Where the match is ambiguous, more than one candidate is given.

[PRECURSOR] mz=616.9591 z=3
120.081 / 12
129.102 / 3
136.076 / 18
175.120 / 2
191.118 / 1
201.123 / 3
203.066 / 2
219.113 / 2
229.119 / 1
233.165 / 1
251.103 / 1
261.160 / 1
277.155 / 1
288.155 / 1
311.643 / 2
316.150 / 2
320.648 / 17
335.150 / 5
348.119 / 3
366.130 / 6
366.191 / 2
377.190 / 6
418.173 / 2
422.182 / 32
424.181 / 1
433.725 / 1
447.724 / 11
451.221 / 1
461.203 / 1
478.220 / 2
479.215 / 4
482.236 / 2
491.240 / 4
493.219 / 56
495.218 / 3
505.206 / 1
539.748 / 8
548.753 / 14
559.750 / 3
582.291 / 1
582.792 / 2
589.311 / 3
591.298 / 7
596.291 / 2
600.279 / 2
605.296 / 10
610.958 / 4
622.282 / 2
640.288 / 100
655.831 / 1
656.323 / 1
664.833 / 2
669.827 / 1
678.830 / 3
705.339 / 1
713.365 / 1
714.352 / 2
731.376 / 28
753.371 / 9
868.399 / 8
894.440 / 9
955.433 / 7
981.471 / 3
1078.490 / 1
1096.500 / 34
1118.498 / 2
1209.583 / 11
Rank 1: KEC[Carbamidomethyl]SILYSDIFASC[Carbamidomethyl]R (high)
PTMs: carbamidomethylation on C3 and carbamidomethylation on C14
Theoretical neutral mass: 1847.8546 Da
Error: +0.5 ppm
Observed mass: 1847.855 Da
Order taken from the database: K1-C3
Fragment matches: 175.120: y1 | 335.150: y2 | 422.182: y3 | 493.219: y4 | 640.288: y5 | 320.648: y5++ | 753.371: y6 | 377.190: y6++ | 868.399: y7 | 955.433: y8 | 478.220: y8++ | 1118.498: y9 | 559.750: y9++ | 418.173: b3 | 505.206: b4 | 731.376: b6 | 366.191: b6++ | 894.440: b7 | 447.724: b7++ | 981.471: b8 | 491.240: b8++ | 1096.500: b9 | 548.753: b9++ | 1209.583: b10 | 605.296: b10++ | 678.830: b11++ | 714.352: b12++ | 622.282: y5-H2O | 311.643: y5-H2O++ | 600.279: b5-H2O | 713.365: b6-H2O | 482.236: b8-H2O++ | 1078.490: b9-H2O | 539.748: b9-H2O++ | 596.291: b10-H2O++ | 669.827: b11-H2O++ | 705.339: b12-H2O++ | 610.958: prec-H2O+++ | 191.118: int FA-CO | 201.123: int SI | 203.066: int SD | 219.113: int FA | 229.119: int DI | 233.165: int IF-CO | 251.103: int YS | 261.160: int IF | 277.155: int LY | 316.150: int SDI | 348.119: int YSD-H2O | 366.130: int YSD | 479.215: int LYSD | 120.081: immonium F | 136.076: immonium Y

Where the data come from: Sample details: run type: standard. Fragmentation method: HCD. Source: synthetic peptides.